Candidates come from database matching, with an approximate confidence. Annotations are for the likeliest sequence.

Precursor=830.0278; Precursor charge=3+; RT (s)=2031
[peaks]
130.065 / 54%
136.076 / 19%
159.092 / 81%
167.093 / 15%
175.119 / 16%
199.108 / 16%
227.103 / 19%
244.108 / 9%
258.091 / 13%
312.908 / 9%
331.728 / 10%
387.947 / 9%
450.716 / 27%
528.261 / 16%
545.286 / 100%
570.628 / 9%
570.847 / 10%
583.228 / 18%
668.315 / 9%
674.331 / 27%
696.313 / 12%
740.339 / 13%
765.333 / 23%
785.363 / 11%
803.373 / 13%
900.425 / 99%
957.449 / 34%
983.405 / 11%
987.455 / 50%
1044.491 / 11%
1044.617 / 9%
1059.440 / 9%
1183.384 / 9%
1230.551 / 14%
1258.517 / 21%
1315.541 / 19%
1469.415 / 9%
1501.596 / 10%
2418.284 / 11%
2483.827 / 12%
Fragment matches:
m/z 159.092: W immonium
m/z 175.119: y1
m/z 199.108: internal PE-28
m/z 227.103: internal PE
m/z 244.108: internal GW
m/z 258.091: internal PC[Carbamidomethyl]
m/z 450.716: y7^2+
m/z 528.261: y4-17
m/z 545.286: y4
m/z 583.228: b4
m/z 668.315: a5
m/z 674.331: y5
m/z 696.313: b5
m/z 785.363: y6-18
m/z 803.373: y6
m/z 900.425: y7
m/z 987.455: y8
m/z 1230.551: y10
m/z 1258.517: b10
m/z 1315.541: b11
Proposed peptides:
- [Carbamidomethyl]-SWDHLTC[Carbamidomethyl]TAEGWSPEEPC[Carbamidomethyl]LR (0.30)
- SWDH[Carbamidomethyl]LTC[Carbamidomethyl]TAEGWSPEEPC[Carbamidomethyl]LR (0.25)
- SWD[Carbamidomethyl]HLTC[Carbamidomethyl]TAEGWSPEEPC[Carbamidomethyl]LR (0.10)
Too few site-determining ions to place the modification firmly.
Observed mass: 2487.062 Da

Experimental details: Cleavage enzyme: trypsin. Tandem mass spectra were obtained on Q Exactive.